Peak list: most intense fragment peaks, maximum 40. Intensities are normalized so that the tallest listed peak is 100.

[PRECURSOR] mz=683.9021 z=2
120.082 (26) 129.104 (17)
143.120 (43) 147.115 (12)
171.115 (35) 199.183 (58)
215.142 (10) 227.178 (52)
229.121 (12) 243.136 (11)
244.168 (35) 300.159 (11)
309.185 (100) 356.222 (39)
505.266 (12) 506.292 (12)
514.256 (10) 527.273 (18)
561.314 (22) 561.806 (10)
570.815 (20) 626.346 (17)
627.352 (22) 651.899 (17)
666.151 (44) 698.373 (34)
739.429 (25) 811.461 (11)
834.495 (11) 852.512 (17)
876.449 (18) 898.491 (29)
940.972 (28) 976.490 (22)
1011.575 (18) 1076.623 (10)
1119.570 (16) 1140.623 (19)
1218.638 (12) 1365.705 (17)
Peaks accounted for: y1+ = 147.115 | y2+ = 244.168 | y5+ = 561.314 | y6+ = 698.373 | y7+ = 811.461 | y8+ = 898.491 | y9+ = 1011.575 | y9++ = 506.292 | y10+ = 1140.623 | y10++ = 570.815 | y11++ = 627.352 | b2+ = 227.178 | b3+ = 356.222 | y1-H2O+ = 129.104 | y8-CH4SO+ = 834.495 | y10-CH4SO+ = 1076.623 | y10-H2O++ = 561.806 | a2+ = 199.183 | prec-CH4SO++ = 651.899 | int(LE-CO) = 215.142 | int(LE) = 243.136
First choice: LLELSIHGM[+15.9949]LPK
Reliability: very high
PTMs: oxidation on M9
Calculated mass: 1365.7690 Da
Precursor error: +15.1 ppm
Cleavages seen: 9 of 11
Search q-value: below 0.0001
Neutral mass: 1365.790 Da
Order taken from the database: G8-L10
Further peaks fit a co-eluting peptide: VDADLIIVGAHSR, 2+, precursor 683.39. Ions: b5+ = 514.256 | y5+ = 527.273 | y6+ = 626.346 | y7+ = 739.429 | y8+ = 852.512

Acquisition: Sample conditions: material: bacterial cells; medium: meat simulation medium; time: exponential growth phase. Protein digestion was performed with trypsin. The measurements used Q Exactive HF-X as the mass spectrometer and HCD for fragmentation.